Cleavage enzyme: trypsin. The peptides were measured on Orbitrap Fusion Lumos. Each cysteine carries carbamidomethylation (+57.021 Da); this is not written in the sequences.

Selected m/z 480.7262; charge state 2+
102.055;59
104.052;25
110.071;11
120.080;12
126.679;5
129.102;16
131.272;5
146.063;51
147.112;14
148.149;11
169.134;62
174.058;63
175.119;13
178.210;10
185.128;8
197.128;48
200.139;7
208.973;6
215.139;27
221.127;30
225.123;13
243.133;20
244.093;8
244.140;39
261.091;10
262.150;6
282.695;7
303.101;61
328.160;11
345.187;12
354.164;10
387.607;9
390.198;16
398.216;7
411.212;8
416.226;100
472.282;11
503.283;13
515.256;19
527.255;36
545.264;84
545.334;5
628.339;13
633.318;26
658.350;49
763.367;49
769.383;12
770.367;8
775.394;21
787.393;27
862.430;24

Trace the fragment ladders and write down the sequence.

Converting the precursor at m/z 480.7262 (2+) to neutral mass gives 959.438 Da.

y ions: C-terminus first, starting mass water plus a proton (19.018):
y1 175.119: +156.101 = R
y ion 416.226: +241.107 = a gap, not read here
y ion 545.264: +129.038 = E
y ion 658.350: +113.086 = L/I
y ion 787.393: +129.043 = E
Last y ion to whole peptide (MH+): 173.05 = M with the terminal +42.01

b-ion series, N-terminus onward, starting at 1.007 (a proton):
b1 174.058: +173.051 = M with the terminal +42.01
b2 303.101: +129.043 = E

From these steps alone: (ac)-MELE<gap 241.107>R. Mass does not tell L from I, so L stands for either.

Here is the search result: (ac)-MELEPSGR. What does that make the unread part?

PSG weighs 241.106, for the gap of 241.107.
Peptide mass: 959.438 Da (calculated).

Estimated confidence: 99%
Explained peaks: 175.119 (y1), 416.226 (y4), 545.264 (y5), 658.350 (y6), 787.393 (y7), 174.058 (b1), 303.101 (b2), 398.216 (y4-H2O), 527.255 (y5-H2O), 769.383 (y7-H2O), 770.367 (y7-NH3), 146.063 (a1), 215.139 (int EL-CO), 225.123 (int EL-H2O), 243.133 (int EL), 102.055 (immonium E), 104.052 (immonium M)